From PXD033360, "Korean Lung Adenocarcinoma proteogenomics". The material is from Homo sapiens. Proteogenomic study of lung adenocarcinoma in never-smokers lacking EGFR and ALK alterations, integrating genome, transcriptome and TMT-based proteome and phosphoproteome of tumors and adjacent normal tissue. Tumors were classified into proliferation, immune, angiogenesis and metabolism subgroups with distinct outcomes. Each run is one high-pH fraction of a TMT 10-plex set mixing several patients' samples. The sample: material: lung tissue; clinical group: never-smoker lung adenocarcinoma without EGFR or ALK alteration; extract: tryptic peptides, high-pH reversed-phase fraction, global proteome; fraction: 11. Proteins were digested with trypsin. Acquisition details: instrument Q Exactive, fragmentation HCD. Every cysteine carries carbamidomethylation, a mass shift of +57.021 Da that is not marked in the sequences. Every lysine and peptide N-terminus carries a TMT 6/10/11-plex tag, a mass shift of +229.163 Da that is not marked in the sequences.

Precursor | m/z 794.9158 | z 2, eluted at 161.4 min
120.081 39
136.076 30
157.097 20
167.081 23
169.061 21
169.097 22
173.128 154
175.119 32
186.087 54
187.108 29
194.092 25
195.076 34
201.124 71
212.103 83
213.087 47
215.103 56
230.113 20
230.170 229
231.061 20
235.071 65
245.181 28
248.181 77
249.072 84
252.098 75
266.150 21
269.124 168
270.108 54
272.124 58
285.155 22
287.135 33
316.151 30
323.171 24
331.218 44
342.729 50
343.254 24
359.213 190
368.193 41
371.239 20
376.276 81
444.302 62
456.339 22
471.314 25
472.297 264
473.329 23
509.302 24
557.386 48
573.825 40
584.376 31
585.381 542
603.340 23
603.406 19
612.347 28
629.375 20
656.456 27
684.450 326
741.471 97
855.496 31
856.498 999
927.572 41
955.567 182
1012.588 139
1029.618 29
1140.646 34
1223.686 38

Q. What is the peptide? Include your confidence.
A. {"EILVGDVGQTVDD": 0.99}

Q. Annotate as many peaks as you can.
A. {"b6": 856.50, "b3": 585.38, "b4": 684.45, "b2": 472.30, "whole tag": 230.17, "b1": 359.21, "b7": 955.57, "internal GQT-H2O": 269.12, "internal TV-CO": 173.13, "b8": 1012.59, "b5": 741.47, "y2": 249.07, "internal QT-H2O": 212.10, "internal TV": 201.12, "a2": 444.30, "internal VGD": 272.12, "internal DV": 215.10, "internal GQ": 186.09, "a3": 557.39, "a1": 331.22, "a7": 927.57, "b10-H2O": 1223.69, "b9": 1140.65, "internal GQT": 287.14, "internal TVD": 316.15, "internal DV-CO": 187.11, "a4": 656.46, "internal VGQ": 285.16, "internal VG": 157.10, "y2-H2O": 231.06, "internal QT": 230.11}

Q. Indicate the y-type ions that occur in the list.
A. y2.

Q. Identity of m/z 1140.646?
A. The annotation at m/z 1140.646 is b9, which stands for the first 9 residues (EILVGDVGQ), charge 1+.

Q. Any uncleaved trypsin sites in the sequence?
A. None present.